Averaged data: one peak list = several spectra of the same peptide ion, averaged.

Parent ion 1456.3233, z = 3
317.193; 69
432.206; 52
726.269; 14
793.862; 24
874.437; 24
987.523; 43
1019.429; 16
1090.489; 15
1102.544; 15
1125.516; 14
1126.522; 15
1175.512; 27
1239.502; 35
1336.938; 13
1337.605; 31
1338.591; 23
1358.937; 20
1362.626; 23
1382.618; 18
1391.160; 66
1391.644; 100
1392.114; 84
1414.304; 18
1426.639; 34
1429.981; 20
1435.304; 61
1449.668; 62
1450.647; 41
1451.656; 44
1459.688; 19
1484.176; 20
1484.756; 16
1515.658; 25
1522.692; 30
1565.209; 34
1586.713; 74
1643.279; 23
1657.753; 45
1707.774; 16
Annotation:
y3: 317.193
y8: 874.437
y9: 987.523
y10: 1102.544
y12: 1362.626
y13: 1449.668
y15: 1657.753
y21++: 1125.516
y27++: 1426.639
b3: 432.206
b5: 726.269
b10: 1239.502
b12: 1515.658
b13: 1586.713
b13++: 793.862
b26++: 1459.688
y26-NH3++: 1382.618
b8-CH4SO: 1019.429
b10-CH4SO: 1175.512
b11-CH4SO: 1338.591
b12-CH4SO: 1451.656
b13-CH4SO: 1522.692
precursor-NH3+++: 1450.647
Assignment: FFHM[Oxidation]M[Oxidation]LDEGVYLAPSAFEAGFMSVAHSMEDINNTIDAAR - 90%
Chemical formula: C192H284N48O61S4 | Explained intensity: 58% | Cleavages seen: 13 of 38 | Organism: Escherichia coli | Stretches of unproven order: F1-H3, L6-V10, Y11-L12, P14-E18, A19-V24, A25-H26, M28-E29, N32-D36, A37-R39

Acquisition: Sample origin: Escherichia coli. Fragmentation = HCD.